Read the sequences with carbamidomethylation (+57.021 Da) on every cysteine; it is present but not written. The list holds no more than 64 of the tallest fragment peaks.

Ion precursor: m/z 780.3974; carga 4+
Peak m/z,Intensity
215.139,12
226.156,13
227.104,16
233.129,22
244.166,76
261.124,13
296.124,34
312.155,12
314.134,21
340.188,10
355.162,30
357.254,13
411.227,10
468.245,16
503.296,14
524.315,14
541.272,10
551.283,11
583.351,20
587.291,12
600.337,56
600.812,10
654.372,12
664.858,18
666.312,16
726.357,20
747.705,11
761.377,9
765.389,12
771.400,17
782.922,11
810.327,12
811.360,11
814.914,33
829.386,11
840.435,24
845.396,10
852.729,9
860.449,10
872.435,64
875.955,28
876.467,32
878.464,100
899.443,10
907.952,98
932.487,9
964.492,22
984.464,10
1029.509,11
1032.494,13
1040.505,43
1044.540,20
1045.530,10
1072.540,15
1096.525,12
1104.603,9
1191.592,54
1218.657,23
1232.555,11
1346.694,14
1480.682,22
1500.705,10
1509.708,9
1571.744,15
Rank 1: LPEQPVDVPSEIADSSM[+15.9949]TRPQELPELPK
Assignment confidence: fairly confident
PTMs: oxidation on M17
Elemental formula: C135H220N34O48S
Theoretical neutral mass: 3117.5540 Da
Mass error: +2.1 ppm
Backbone bonds with an ion: 13 of 27
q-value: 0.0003
Order not shown by the fragments: L1-E3, P5-V8, S10-E11, S16-M17, T18-L23, P24-E25, P27-K28
Fragment matches:
* 244.166 = y2
* 357.254 = y3
* 583.351 = y5
* 654.372 = y11^2+
* 771.400 = y13^2+
* 814.914 = y14^2+
* 872.435 = y15^2+
* 907.952 = y16^2+
* 964.492 = y17^2+
* 1072.540 = y19^2+
* 747.705 = y20^3+
* 340.188 = b3
* 468.245 = b4
* 878.464 = b8
* 1191.592 = b11
* 226.156 = y2-H2O
* 782.922 = y14-CH4SO^2+
* 840.435 = y15-CH4SO^2+
* 875.955 = y16-CH4SO^2+
* 899.443 = y16-NH3^2+
* 761.377 = b7-H2O
* 860.449 = b8-H2O
* 1044.540 = b10-H2O
* 1045.530 = b10-NH3
* 227.104 = internal PE
* 296.124 = internal PSE-H2O
* 312.155 = internal PVD
* 314.134 = internal PSE
* 355.162 = internal PEQ
* 411.227 = internal PVDV
* 551.283 = internal PEQPV
* 666.312 = internal PEQPVD

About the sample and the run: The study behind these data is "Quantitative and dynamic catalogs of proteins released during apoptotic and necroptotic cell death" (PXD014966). The origin of the sample is Homo sapiens. Recorded for this sample: time: 7 h; method: label-free. Proteolysis was carried out with trypsin. How were the ions fragmented? By HCD.